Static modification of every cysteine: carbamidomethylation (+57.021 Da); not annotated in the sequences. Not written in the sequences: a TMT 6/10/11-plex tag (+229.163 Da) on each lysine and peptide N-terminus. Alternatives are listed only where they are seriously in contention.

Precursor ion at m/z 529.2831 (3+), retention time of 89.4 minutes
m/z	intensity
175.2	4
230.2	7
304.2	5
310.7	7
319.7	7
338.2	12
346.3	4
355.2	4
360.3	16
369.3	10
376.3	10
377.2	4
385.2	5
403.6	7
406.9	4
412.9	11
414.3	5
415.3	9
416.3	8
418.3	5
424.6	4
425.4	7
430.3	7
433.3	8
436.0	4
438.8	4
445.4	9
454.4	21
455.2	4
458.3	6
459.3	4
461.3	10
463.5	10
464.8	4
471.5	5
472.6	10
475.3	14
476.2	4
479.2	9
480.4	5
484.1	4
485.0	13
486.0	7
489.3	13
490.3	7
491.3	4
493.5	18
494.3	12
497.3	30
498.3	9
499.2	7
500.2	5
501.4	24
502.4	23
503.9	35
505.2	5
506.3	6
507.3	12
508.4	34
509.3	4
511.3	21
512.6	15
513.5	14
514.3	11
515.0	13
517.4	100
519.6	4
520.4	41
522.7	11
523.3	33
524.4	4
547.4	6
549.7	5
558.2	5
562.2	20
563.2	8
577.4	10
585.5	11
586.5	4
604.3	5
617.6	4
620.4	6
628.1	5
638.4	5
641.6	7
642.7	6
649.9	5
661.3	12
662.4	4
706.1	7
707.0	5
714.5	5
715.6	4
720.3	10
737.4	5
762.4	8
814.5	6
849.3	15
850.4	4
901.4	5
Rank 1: HGLTVSTVEEER, firm
Formula: C64[13C]4H113N18[15N]O24 | Bonds covered: 7 of 11 | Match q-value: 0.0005 | Measured neutral mass: 1584.827 Da | Cleavage: one end was not made by the enzyme | Residues the ladder does not order: H1-T4, E11-R12
Peak labels: b8-H2O++ at 503.9, parent-H2O+++ at 523.3, b7-H2O++ at 454.4, y4 at 562.2, y7 at 849.3, y5 at 661.3, b6++ at 412.9, b7++ at 463.5, b5++ at 369.3, b9++ at 577.4, y6 at 762.4, y3 at 433.3, y4 isotope at 563.2, b4 at 638.4, b5 at 737.4, y2 at 304.2, y7 isotope at 850.4, y5 isotope at 662.4

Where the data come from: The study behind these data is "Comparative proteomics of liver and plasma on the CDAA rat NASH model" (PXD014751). Sample organism: Rattus norvegicus. Sample conditions: strain: Han Wistar (RjHan:WI); time: 12 weeks on diet; diet: CDAA and CSAA animals mixed in one TMT plex. Protease used: trypsin. Spectra were acquired by CID fragmentation; the instrument was Orbitrap Fusion Lumos. Fragments were measured at unit resolution, so match them within 0.5 m/z.